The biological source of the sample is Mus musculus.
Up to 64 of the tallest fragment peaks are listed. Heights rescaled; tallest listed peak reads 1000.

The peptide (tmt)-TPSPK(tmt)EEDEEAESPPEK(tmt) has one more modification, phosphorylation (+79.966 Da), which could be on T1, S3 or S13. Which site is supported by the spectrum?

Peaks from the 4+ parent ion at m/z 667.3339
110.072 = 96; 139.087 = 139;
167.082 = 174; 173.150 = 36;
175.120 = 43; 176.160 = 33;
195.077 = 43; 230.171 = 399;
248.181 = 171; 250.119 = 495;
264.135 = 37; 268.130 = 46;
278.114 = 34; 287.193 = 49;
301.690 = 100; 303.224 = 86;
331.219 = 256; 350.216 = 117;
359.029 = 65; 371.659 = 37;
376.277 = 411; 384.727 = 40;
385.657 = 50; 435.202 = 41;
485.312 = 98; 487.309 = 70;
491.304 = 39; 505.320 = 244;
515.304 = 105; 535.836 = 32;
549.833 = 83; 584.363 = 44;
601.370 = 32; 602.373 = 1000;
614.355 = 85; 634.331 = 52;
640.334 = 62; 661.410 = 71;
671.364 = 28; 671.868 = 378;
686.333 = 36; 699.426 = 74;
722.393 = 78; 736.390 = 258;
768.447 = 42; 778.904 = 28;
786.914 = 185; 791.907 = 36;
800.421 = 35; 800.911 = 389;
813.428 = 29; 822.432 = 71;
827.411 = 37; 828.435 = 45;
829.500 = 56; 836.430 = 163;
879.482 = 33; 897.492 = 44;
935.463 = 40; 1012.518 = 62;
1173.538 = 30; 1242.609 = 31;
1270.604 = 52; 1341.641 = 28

The ions b8++ at 671.868, b9++ at 736.390 and b10++ at 800.911 fit S13 and not S3. The fragment evidence, b8++ at 671.868, b9++ at 736.390 and b10++ at 800.911, agrees with S13 but not with T1. The residue carrying it is S13: (tmt)-TPSPK(tmt)EEDEEAES(ph)PPEK(tmt).

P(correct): 99%
Marked peaks: 602.373: y3, 376.277: y1, 230.171: tag ion, 800.911: b10++, 671.868: b8++, 736.390: b9++, 331.219: b1, 505.320: y2, 836.430: b11++, 350.216: y4++, 515.304: b3, 301.690: y3++, 485.312: b5++, 303.224: a1, 614.355: b7++, 549.833: b6++, 699.426: y4, 487.309: a3, 828.435: int PK(tmt)EED, 897.492: y6-H3PO4, 584.363: y3-H2O, 768.447: y5-H3PO4, 935.463: b13-H3PO4++, 384.727: y5-H3PO4++, 791.907: b10-H2O++, 1341.641: y10-H3PO4